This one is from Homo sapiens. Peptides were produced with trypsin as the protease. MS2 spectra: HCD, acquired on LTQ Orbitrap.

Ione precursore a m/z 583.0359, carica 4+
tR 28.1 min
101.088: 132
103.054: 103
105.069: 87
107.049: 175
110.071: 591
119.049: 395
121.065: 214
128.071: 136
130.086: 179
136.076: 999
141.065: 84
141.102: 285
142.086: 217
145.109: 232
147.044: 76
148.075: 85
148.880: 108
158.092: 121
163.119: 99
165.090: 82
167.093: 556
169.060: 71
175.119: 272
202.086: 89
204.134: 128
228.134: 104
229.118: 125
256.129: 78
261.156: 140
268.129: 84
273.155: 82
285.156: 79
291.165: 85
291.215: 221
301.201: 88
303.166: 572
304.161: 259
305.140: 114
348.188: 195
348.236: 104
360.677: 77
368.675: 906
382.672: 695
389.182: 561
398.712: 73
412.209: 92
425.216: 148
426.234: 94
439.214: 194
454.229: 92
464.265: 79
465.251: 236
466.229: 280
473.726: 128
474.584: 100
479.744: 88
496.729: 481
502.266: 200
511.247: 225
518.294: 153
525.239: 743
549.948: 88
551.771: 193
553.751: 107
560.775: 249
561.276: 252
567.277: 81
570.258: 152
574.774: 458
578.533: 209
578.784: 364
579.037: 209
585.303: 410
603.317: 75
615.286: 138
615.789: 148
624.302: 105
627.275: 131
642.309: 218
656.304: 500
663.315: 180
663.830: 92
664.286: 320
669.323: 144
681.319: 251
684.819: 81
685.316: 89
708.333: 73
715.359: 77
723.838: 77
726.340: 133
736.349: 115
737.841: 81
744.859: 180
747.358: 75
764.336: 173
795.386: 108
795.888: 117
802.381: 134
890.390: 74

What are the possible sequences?
[+144.1021]-EDITHTYK[+144.1021]YPEGSSEER
ID confidence: 99%

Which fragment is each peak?
y1 +R = 175.119; y2 +E = 304.161; y6 = 664.286; y8 +PE = 890.390; y10++ +K[+144.1021]Y = 663.315; y11++ +Y = 744.859; y12++ +T = 795.386; b2 +[+144.1021]-ED = 389.182; b3 +I = 502.266; b4 +T = 603.317; b8+++ = 426.234; y1-NH3 = 158.092; y11-NH3++ = 736.349; b4-H2O = 585.303; b6-H2O++ = 412.209; p-H2O++++ = 578.533; p-NH3++++ = 578.784; Imm-H = 110.071; Imm-Y = 136.076; intact tag = 145.109; p-NH3++++ 13C = 579.037; y12++ 13C = 795.888

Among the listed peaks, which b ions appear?
b2, b3, b4 and b8.